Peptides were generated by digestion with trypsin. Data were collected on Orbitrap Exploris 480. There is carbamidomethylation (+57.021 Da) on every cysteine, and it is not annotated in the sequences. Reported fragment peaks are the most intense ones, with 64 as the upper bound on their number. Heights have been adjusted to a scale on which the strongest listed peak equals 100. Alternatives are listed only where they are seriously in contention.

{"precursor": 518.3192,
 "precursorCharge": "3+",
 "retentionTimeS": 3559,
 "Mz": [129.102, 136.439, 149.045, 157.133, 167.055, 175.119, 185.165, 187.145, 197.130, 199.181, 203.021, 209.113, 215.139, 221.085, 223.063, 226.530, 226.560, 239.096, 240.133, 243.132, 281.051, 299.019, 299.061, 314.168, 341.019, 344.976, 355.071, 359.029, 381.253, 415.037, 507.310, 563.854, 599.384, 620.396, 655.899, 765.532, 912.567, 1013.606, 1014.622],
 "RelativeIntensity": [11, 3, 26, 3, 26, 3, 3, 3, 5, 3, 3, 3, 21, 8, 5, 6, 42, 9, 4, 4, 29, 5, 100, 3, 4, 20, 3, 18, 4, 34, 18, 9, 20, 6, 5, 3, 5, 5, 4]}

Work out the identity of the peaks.
  175.119 y1
  215.139 a2
  243.132 b2
  314.168 b3
  507.310 y9²⁺
  563.854 y10²⁺
  599.384 y5
  620.396 y11²⁺
  655.899 y12²⁺
  912.567 y8
  1013.606 y9

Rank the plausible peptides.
{"ELALITGQKPLITR": "99%"}